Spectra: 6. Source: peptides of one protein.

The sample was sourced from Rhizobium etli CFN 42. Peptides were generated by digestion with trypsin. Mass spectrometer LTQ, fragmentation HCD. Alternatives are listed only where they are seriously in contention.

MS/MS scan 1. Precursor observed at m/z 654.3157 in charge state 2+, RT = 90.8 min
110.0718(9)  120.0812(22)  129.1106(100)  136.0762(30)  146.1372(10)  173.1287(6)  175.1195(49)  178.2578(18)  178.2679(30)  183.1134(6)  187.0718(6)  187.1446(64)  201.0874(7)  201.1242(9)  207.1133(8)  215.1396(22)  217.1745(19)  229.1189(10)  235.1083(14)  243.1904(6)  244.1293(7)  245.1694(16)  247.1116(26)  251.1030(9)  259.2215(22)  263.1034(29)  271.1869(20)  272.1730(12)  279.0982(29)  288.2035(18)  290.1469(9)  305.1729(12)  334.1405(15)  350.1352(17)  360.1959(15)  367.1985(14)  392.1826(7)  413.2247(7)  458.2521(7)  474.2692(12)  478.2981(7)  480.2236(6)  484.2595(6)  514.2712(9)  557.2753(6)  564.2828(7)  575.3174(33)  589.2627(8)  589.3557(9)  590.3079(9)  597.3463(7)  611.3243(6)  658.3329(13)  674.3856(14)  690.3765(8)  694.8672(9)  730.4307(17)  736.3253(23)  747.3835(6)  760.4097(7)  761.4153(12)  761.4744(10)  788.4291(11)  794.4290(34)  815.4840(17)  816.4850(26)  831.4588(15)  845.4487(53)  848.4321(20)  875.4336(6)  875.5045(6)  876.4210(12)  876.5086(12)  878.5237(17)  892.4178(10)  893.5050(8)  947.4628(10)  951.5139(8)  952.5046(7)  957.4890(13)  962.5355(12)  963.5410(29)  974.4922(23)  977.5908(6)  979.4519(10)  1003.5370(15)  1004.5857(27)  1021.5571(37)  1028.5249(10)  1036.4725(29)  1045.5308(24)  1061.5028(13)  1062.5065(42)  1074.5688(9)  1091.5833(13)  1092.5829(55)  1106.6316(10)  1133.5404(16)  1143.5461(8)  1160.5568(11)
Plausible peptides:
1. FDAEGNVTGELR (99%)
Fragment assignments: 175.1195 [y1] | 288.2035 [y2] | 474.2692 [y4] | 575.3174 [y5] | 674.3856 [y6] | 788.4291 [y7] | 845.4487 [y8] | 974.4922 [y9] | 1045.5308 [y10] | 1160.5568 [y11] | 263.1034 [b2] | 334.1405 [b3] | 235.1083 [a2] | 120.0812 [imm(F)]

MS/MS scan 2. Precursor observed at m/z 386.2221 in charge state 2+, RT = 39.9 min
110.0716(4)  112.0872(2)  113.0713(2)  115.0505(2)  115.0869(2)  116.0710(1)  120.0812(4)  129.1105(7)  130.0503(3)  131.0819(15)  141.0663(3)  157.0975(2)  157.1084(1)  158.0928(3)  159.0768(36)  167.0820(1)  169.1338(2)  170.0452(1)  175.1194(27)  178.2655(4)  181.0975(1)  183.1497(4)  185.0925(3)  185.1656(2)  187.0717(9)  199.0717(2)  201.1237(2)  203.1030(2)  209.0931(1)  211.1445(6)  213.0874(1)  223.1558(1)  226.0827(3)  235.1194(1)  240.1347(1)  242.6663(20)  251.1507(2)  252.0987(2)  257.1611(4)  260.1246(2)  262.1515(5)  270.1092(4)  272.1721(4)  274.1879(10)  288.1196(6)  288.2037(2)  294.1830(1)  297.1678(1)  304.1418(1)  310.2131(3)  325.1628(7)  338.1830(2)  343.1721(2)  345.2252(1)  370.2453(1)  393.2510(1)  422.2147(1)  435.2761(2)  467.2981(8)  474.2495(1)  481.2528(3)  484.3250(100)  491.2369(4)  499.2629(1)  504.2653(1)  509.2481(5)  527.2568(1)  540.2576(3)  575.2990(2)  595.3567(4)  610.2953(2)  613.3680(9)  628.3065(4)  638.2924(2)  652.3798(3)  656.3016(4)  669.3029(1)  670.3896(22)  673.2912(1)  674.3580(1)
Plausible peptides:
1. TGEPLVR (98%)
Fragment assignments: 175.1194 [y1] | 274.1879 [y2] | 484.3250 [y4] | 242.6663 [y4^2] | 613.3680 [y5] | 670.3896 [y6] | 159.0768 [b2] | 288.1196 [b3] | 157.1084 [y1-H2O] | 158.0928 [y1-NH3] | 257.1611 [y2-NH3] | 370.2453 [y3-NH3] | 467.2981 [y4-NH3] | 595.3567 [y5-H2O] | 652.3798 [y6-H2O] | 141.0663 [b2-H2O] | 270.1092 [b3-H2O] | 131.0819 [a2] | 260.1246 [a3] | 183.1497 [int. PL-CO] | 187.0717 [int. GE] | 211.1445 [int. PL] | 310.2131 [int. PLV] | 112.0872 [imm(R-NH3)]

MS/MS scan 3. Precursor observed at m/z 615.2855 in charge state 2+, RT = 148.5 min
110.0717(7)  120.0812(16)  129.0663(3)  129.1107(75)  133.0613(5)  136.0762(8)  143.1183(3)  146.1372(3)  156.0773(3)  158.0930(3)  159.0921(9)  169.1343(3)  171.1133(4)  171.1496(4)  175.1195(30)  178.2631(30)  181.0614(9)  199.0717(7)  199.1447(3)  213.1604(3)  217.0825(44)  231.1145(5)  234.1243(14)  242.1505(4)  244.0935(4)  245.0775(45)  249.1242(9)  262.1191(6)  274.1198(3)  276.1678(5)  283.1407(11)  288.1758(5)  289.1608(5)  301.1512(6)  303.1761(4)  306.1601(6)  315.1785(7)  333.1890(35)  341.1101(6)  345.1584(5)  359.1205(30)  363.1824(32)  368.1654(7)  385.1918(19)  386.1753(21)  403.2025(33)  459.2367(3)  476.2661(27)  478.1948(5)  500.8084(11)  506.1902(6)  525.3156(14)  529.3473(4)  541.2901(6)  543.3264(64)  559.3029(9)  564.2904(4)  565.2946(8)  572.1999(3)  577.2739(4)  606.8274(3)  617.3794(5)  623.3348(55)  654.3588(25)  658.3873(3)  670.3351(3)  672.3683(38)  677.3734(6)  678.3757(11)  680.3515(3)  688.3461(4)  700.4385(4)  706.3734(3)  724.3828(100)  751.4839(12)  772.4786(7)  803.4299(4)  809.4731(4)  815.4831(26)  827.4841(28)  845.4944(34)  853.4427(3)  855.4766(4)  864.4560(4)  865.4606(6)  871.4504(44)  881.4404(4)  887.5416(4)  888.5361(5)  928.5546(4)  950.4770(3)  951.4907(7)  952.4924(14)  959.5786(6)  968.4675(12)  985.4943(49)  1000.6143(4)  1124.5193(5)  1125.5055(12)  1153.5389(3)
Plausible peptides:
1. DENFTFLGMR (99%)
Fragment assignments: 175.1195 [y1] | 306.1601 [y2] | 363.1824 [y3] | 476.2661 [y4] | 623.3348 [y5] | 724.3828 [y6] | 871.4504 [y7] | 985.4943 [y8] | 245.0775 [b2] | 359.1205 [b3] | 506.1902 [b4] | 158.0930 [y1-NH3] | 459.2367 [y4-NH3] | 706.3734 [y6-H2O] | 853.4427 [y7-H2O] | 968.4675 [y8-NH3] | 341.1101 [b3-H2O] | 217.0825 [a2] | 478.1948 [a4] | 120.0812 [imm(F)]

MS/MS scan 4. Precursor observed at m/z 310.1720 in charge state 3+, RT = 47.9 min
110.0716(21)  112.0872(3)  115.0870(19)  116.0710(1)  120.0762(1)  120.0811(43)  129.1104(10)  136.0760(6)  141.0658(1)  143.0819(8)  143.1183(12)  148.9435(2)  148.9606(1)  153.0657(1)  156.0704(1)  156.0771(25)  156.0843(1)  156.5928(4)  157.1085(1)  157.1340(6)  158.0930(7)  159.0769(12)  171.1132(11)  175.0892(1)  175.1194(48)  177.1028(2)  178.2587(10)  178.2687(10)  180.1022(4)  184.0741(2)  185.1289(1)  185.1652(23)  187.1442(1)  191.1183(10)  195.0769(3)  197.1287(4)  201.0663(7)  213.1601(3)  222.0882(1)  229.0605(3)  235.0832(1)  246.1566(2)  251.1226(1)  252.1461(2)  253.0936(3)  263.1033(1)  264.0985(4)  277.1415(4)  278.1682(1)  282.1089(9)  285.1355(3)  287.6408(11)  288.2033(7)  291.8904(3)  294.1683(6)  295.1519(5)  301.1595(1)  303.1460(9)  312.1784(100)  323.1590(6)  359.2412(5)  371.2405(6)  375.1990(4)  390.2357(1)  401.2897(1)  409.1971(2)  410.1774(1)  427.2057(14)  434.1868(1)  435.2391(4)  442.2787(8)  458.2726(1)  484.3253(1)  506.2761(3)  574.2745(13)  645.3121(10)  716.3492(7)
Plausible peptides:
1. LVAAFDHR (99%)
Fragment assignments: 175.1194 [y1] | 312.1784 [y2] | 156.5928 [y2^2] | 427.2057 [y3] | 574.2745 [y4] | 287.6408 [y4^2] | 645.3121 [y5] | 323.1590 [y5^2] | 716.3492 [y6] | 213.1601 [b2] | 157.1085 [y1-H2O] | 158.0930 [y1-NH3] | 294.1683 [y2-H2O] | 295.1519 [y2-NH3] | 409.1971 [y3-H2O] | 410.1774 [y3-NH3] | 185.1652 [a2] | 115.0870 [int. AA-CO] | 143.0819 [int. AA] | 143.1183 [int. VA-CO] | 171.1132 [int. VA] | 253.0936 [int. DH] | 263.1033 [int. FD] | 110.0716 [imm(H)] | 112.0872 [imm(R-NH3)] | 120.0811 [imm(F)]

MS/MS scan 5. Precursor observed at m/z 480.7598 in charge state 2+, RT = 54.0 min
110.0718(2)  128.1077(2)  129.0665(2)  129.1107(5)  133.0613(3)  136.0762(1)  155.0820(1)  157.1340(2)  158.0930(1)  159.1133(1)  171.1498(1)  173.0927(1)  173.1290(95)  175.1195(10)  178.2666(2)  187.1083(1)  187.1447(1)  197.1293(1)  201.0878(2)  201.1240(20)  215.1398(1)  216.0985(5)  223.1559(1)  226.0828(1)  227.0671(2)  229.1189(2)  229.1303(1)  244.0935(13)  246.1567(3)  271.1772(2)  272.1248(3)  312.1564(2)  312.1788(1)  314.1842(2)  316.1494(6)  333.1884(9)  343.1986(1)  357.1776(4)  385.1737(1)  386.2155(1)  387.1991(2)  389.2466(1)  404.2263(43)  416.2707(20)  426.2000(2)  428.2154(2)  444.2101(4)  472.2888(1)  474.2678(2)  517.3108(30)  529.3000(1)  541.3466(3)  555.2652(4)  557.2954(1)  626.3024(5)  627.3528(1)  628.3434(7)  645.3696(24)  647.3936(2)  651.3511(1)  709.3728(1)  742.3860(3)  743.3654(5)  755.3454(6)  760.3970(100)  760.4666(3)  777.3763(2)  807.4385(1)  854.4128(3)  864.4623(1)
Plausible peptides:
1. SIDQIASAR (99%)
Fragment assignments: 175.1195 [y1] | 246.1567 [y2] | 333.1884 [y3] | 404.2263 [y4] | 517.3108 [y5] | 645.3696 [y6] | 760.3970 [y7] | 201.1240 [b2] | 316.1494 [b3] | 444.2101 [b4] | 557.2954 [b5] | 158.0930 [y1-NH3] | 229.1303 [y2-NH3] | 386.2155 [y4-H2O] | 387.1991 [y4-NH3] | 627.3528 [y6-H2O] | 628.3434 [y6-NH3] | 314.1842 [y6-H2O^2] | 742.3860 [y7-H2O] | 743.3654 [y7-NH3] | 426.2000 [b4-H2O] | 173.1290 [a2] | 529.3000 [a5] | 216.0985 [int. DQ-CO] | 229.1189 [int. ID] | 244.0935 [int. DQ] | 343.1986 [int. IASA] | 357.1776 [int. IDQ] | 428.2154 [int. DQIA]

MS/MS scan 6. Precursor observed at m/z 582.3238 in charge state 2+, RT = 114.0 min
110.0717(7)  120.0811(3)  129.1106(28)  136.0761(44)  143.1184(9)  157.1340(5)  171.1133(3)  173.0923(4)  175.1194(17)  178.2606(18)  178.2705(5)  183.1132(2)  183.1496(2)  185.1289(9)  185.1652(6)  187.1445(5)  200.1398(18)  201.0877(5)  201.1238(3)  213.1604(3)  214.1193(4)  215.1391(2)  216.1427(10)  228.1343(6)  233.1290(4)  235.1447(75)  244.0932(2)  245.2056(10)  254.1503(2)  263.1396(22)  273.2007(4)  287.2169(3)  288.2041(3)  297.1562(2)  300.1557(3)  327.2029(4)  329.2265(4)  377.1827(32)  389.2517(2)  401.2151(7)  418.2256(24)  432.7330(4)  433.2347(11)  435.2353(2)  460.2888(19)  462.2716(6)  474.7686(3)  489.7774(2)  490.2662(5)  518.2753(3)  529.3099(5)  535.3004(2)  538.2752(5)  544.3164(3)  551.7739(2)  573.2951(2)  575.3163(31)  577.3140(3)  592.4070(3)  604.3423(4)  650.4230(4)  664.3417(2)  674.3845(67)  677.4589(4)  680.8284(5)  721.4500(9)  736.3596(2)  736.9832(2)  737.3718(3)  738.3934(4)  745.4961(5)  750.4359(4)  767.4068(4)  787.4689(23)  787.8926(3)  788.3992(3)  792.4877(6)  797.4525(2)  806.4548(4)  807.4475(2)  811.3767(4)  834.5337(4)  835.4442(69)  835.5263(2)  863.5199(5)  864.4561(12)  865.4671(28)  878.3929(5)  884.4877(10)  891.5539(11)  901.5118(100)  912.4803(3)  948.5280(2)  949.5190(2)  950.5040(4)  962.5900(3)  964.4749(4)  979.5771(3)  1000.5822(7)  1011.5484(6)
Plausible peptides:
1. YVNIVDATLR (99%)
Fragment assignments: 175.1194 [y1] | 288.2041 [y2] | 389.2517 [y3] | 460.2888 [y4] | 575.3163 [y5] | 674.3845 [y6] | 787.4689 [y7] | 901.5118 [y8] | 1000.5822 [y9] | 263.1396 [b2] | 377.1827 [b3] | 490.2662 [b4] | 884.4877 [y8-NH3] | 235.1447 [a2] | 462.2716 [a4] | 173.0923 [int. AT] | 185.1652 [int. IV-CO] | 187.1445 [int. TL-CO] | 200.1398 [int. NI-CO] | 213.1604 [int. IV] | 214.1193 [int. VN] | 215.1391 [int. TL] | 228.1343 [int. NI] | 327.2029 [int. VNI] | 136.0761 [imm(Y)]

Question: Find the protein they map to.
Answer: NAD-specific glutamate dehydrogenase protein (RHE_CH04105, Q2K2T8).